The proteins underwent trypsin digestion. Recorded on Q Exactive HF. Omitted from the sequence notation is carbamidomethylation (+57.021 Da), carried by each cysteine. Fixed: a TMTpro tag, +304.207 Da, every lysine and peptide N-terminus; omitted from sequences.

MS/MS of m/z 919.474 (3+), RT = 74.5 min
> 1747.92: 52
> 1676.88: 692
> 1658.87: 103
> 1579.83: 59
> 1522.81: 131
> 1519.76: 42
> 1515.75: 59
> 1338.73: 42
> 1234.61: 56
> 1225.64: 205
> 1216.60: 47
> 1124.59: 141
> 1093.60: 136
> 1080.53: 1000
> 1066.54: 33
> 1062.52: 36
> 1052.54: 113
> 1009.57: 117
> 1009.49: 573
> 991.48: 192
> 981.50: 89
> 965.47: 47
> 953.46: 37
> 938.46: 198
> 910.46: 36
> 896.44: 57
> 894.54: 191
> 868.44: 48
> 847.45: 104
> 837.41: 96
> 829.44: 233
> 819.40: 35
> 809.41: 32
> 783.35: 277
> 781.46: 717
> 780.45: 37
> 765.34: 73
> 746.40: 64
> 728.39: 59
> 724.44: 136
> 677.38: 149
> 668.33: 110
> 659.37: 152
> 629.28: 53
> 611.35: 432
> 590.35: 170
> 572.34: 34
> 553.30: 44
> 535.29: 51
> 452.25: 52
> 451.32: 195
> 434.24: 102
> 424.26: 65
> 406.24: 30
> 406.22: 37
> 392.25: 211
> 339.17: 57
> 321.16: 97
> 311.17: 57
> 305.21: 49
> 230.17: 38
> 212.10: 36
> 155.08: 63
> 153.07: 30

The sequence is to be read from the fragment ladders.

The precursor m/z of 919.474 at charge 3+ translates to a neutral mass of 2755.400 Da.

Here is the y series, read from the C-terminus and starting from water plus a proton (19.018):
y1 451.32: +432.30 = K(+304.21)
y2 611.35: +160.03 = C(+57.02)
y3 724.44: +113.09 = L/I
y4 781.46: +57.02 = G
y5 894.54: +113.08 = L/I
y6 1009.57: +115.03 = D
y7 1124.59: +115.02 = D
y8 1225.64: +101.05 = T
y9 1338.73: +113.09 = L/I
y11 1522.81: +184.08 = maybe P + S; order not shown
y12 1579.83: +57.02 = G
y13 1676.88: +97.05 = P
y14 1747.92: +71.04 = A
Delta (MH+ - last y): 1008.49 = residues left unassigned

b fragments, read from the N-terminus, starting with one proton (1.007):
b1 392.25: +391.24 = S with the terminal +304.21
b3 590.35: +198.10 = maybe P + T; order not shown
b4 677.38: +87.03 = S
b5 837.41: +160.03 = C(+57.02)
b6 938.46: +101.05 = T
b7 1009.49: +71.03 = A
b8 1080.53: +71.04 = A
b10 1234.61: +154.08 = maybe G + P; order not shown

The steps fix S<gap 198.10>SCTAAPG<gap 184.08>LTDDLGLCK, where a mass stands for residues that they leave open. L = Leu or Ile.

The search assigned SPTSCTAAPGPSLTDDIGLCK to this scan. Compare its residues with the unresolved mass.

198.10 Da is PT, whose residues add up to 198.100.
184.08 Da is PS, whose residues add up to 184.085.
Whole peptide: calculated 2755.402 Da, measured 2755.400.

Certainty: 0.99
Peak assignments: y1 +K (451.32), y2 +C (611.35), y3 +L (724.44), y4 +G (781.46), y5 +I (894.54), y6 +D (1009.57), y7 +D (1124.59), y8 +T (1225.64), y9 +L (1338.73), y11 +PS (1522.81), y12 +G (1579.83), y13 +P (1676.88), y14 +A (1747.92), b1 +S (392.25), b3 +PT (590.35), b4 +S (677.38), b5 +C (837.41), b6 +T (938.46), b7 +A (1009.49), b8 +A (1080.53), b10 +PG (1234.61), y13-H2O (1658.87), b3-H2O (572.34), b4-H2O (659.37), b5-H2O (819.40), b7-H2O (991.48), b8-H2O (1062.52), b10-H2O (1216.60), a5 (809.41), a6 (910.46), a7 (981.50), a8 (1052.54), int(PG) (155.08), int(PGPS) (339.17), int(PGPSL) (452.25), int(PGPSLT) (553.30), int(PSLTDD) (629.28), intact tag (305.21)